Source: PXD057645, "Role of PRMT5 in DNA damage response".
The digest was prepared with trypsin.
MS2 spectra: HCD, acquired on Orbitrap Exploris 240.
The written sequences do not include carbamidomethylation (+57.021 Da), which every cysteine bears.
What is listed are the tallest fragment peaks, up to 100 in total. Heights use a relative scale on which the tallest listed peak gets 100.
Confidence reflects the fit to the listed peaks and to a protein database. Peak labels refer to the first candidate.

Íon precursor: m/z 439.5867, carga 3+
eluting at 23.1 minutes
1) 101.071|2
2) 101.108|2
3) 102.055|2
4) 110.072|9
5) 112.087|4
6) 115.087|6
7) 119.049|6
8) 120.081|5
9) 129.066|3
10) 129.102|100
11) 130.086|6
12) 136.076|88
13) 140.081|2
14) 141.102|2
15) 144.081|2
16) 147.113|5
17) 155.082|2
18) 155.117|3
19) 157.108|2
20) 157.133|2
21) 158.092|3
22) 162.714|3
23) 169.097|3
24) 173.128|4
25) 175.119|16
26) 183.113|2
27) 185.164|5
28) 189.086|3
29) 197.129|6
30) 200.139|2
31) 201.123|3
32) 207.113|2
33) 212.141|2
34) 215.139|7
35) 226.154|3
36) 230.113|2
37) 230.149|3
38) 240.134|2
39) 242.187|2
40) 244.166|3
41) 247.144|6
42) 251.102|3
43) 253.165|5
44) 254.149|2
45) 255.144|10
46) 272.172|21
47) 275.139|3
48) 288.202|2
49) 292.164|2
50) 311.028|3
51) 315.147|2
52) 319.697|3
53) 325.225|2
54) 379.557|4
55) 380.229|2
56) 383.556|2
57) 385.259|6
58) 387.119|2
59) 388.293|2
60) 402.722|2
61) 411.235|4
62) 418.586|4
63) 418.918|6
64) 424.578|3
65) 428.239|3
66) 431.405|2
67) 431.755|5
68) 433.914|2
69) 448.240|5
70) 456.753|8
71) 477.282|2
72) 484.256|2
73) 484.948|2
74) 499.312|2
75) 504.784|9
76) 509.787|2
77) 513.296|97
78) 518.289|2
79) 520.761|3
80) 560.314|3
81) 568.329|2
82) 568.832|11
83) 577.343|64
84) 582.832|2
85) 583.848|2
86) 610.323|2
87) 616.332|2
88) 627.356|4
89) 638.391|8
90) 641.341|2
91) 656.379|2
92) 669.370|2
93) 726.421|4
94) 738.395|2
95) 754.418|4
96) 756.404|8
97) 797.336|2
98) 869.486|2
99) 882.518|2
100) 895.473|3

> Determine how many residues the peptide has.
10 amino acid residues.

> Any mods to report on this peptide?
None.

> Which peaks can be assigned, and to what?
101.07  immonium Q
101.11  immonium K
102.06  immonium E
112.09  immonium R-NH3
136.08  immonium Y
157.11  y1-H2O
158.09  y1-NH3
175.12  y1
242.19  internal KL
255.14  y2-NH3
272.17  y2
275.14  b2-NH3
292.16  b2
385.26  y3
402.72  b6(2+)
433.91  precursor-NH3(3+)
448.24  y7-NH3(2+)
456.75  y7(2+)
504.78  y8-NH3(2+)
513.30  y8(2+)
568.83  y9-NH3(2+)
577.34  y9(2+)
627.36  y5
738.40  y6-H2O
756.40  y6
895.47  y7-NH3

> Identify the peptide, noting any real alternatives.
YKLRENQLPR
Probability: 0.99

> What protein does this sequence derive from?
DNA-directed RNA polymerases I, II, and III subunit RPABC1 (POLR2E, P19388), residues 163 to 172.